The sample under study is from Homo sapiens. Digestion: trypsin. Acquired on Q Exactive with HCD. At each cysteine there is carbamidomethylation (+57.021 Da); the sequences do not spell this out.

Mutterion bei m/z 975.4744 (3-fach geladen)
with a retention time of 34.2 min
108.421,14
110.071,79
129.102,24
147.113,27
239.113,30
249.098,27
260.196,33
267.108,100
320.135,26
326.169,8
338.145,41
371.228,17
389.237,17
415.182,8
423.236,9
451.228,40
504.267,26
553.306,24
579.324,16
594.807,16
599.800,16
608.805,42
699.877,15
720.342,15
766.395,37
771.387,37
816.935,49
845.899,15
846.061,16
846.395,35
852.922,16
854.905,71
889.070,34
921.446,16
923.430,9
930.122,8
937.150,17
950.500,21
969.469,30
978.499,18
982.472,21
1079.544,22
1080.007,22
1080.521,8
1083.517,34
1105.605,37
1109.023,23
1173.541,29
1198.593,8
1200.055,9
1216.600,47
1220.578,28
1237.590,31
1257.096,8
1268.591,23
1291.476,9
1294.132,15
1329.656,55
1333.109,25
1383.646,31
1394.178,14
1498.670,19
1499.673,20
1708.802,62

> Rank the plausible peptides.
HEALKENGVTHPIDYHTTDYVDEIK
Match probability: 99%

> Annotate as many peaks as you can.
[(147.113, "y1+"), (260.196, "y2+"), (389.237, "y3+"), (504.267, "y4+"), (766.395, "y6+"), (982.472, "y8+"), (1083.517, "y9+"), (1220.578, "y10+"), (1383.646, "y11+"), (1498.670, "y12+"), (1708.802, "y14+"), (854.905, "y14++"), (923.430, "y15++"), (1109.023, "y19++"), (1173.541, "y20++"), (1237.590, "y21++"), (1294.132, "y22++"), (1329.656, "y23++"), (1394.178, "y24++"), (267.108, "b2+"), (338.145, "b3+"), (451.228, "b4+"), (579.324, "b5+"), (978.499, "b9+"), (1079.544, "b10+"), (1216.600, "b11+"), (608.805, "b11++"), (771.387, "b14++"), (852.922, "b15++"), (921.446, "b16++"), (1080.007, "b19++"), (1268.591, "b22++"), (1333.109, "b23++"), (129.102, "y1-H2O+"), (371.228, "y3-H2O+"), (845.899, "y14-H2O++"), (846.395, "y14-NH3++"), (249.098, "b2-H2O+"), (320.135, "b3-H2O+"), (1198.593, "b11-H2O+"), (599.800, "b11-H2O++"), (239.113, "a2+"), (423.236, "a4+"), (950.500, "a9+"), (969.469, "precursor-H2O+++"), (326.169, "int. PID"), (110.071, "Imm-H"), (1499.673, "y12+ M+1")]

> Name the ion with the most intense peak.
At m/z 267.108: b2+, corresponding to the first 2 residues (HE), charge 1+.

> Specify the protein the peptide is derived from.
Synaptic vesicle membrane protein VAT-1 homolog (VAT1, Q99536), residues 226 to 250.

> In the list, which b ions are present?
b2, b3, b4, b5, b9, b10, b11, b14, b15, b16, b19, b22 and b23.

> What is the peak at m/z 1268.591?
At m/z 1268.591 the ion is b22++, which denotes the first 22 residues (HEALKENGVTHPIDYHTTDYVD), charge 2+.